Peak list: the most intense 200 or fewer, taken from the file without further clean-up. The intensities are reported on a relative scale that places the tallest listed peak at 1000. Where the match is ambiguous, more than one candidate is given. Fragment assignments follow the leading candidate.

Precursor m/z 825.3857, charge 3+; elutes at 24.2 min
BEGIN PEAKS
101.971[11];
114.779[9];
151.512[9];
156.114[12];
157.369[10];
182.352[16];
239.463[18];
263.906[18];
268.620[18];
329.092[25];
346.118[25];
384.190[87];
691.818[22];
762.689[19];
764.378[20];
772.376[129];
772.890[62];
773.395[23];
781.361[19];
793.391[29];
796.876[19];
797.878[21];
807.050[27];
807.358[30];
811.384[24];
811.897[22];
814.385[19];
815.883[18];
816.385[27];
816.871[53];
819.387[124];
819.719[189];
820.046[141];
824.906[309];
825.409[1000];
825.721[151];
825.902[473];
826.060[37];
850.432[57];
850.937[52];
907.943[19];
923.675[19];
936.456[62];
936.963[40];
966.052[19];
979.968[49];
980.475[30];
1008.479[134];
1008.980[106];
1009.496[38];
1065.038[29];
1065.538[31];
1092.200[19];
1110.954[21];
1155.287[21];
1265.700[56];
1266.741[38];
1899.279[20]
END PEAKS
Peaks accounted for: y13++ (772.376) | y15++ (850.432) | y16++ (907.943) | y17++ (936.456) | y18++ (979.968) | y19++ (1008.479) | y20++ (1065.038) | b3 (346.118) | b3-NH3 (329.092) | p-H2O+++ (819.387) | p-H2O+++ iso1 (819.719) | p-H2O+++ iso2 (820.046) | y15++ iso1 (850.937) | y17++ iso1 (936.963) | y18++ iso1 (980.475) | y19++ iso1 (1008.980) | y20++ iso1 (1065.538)
Call: QGC(cam)LGSGDGVPNQDLQQRSQSSR
Est. probability: 90%
Modified residues: carbamidomethylation on C3
Formula: C96H160N36O39S
Calculated monoisotopic mass: 2473.1364 Da
Precursor mass error: -0.5 ppm
Matched intensity: 30%
Bond coverage: 7 of 22
Order not shown by the fragments: Q1-C3, G9-V10, P11-R23

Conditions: Sample details: run type: standard. Note that fragmentation was by HCD. No biological sample was used; the peptides were synthesised.